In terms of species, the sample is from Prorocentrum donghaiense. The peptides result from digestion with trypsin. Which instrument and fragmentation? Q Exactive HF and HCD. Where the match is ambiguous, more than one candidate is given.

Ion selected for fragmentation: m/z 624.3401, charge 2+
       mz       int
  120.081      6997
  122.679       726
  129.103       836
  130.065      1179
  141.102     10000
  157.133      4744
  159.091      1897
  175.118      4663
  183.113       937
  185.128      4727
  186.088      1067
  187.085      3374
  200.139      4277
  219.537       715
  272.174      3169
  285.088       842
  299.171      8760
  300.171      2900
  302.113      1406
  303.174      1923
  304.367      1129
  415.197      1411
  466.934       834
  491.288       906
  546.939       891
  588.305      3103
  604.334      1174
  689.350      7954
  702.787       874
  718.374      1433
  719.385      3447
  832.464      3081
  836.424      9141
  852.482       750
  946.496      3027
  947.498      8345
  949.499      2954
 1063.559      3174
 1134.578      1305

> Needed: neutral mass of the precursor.
It is 1246.666 Da, since (m/z − 1.00728) × 2 gives that value.

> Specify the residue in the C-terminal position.
R = arginine.

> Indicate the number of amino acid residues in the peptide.
11 amino acid residues.

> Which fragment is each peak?
y1 at 175.12 | y2 at 303.17 | y5 at 588.31 | y6 at 689.35 | y7 at 836.42 | y8 at 949.50 | y9 at 1063.56 | y10 at 1134.58 | b2 at 185.13 | b3 at 299.17 | y3-NH3 at 415.20 | a2 at 157.13 | internal AN at 186.09 | imm F at 120.08

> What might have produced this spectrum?
IANLFTGVEQR 99%

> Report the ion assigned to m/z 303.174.
m/z: 303.174 | Ion: y2 | Description: the last 2 residues (QR), charge 1+